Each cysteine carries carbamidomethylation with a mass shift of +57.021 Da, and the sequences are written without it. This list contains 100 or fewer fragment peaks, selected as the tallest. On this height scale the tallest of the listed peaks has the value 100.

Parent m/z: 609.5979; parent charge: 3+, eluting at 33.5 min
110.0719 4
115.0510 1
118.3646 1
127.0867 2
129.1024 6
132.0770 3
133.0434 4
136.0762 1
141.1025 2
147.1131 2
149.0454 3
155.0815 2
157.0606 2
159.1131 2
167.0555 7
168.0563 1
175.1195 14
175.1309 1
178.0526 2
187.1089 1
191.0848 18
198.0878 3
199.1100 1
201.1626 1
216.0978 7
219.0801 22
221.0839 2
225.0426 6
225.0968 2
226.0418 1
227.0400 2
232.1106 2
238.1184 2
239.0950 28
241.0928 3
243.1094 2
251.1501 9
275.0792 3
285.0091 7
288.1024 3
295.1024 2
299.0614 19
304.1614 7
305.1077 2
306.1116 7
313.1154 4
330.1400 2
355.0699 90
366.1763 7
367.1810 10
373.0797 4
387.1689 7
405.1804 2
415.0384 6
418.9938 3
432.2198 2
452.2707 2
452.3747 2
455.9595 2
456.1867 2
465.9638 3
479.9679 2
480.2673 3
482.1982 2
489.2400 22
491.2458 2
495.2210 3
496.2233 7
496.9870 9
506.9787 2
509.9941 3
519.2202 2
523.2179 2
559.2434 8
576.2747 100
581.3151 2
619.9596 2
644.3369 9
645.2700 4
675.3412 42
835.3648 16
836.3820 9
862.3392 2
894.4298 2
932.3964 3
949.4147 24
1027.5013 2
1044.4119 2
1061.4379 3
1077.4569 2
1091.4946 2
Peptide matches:
- M[Oxidation]ASVNGSSQNCVSGQER	0.99
Modifications: oxidation on M1; Elemental formula: C68H115N25O30S2; Share of listed intensity explained: 49%; Bonds covered: 12 of 16; Protein: Exportin-6 (XPO6, Q96QU8); Residues: 289-305; Species: Homo sapiens; Neutral mass: 1825.772 Da
Ion assignments:
Imm-C(cam): 133.0434
b2-CH4SO: 155.0815
int(SV-CO): 159.1131
y1: 175.1195
int(SV): 187.1089
a2: 191.0848
int(SQ-H2O): 198.0878
int(SQ): 216.0978
b2: 219.0801
int(QN): 243.1094
int(NC): 275.0792
b3-H2O: 288.1024
y2: 304.1614
b3: 306.1116
int(SQN): 330.1400
b4-H2O: 387.1689
b4: 405.1804
y3: 432.2198
y4: 489.2400
b5: 519.2202
y5-NH3: 559.2434
y5: 576.2747
b7-H2O: 645.2700
y6: 675.3412
y7: 835.3648
y8-NH3: 932.3964
y8: 949.4147

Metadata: organism=Homo sapiens. The sample: strain: HEK293T; material: cells; method: Q Exactive, data-dependent MS/MS. Enzymatic digestion was performed using trypsin. Fragmented by HCD.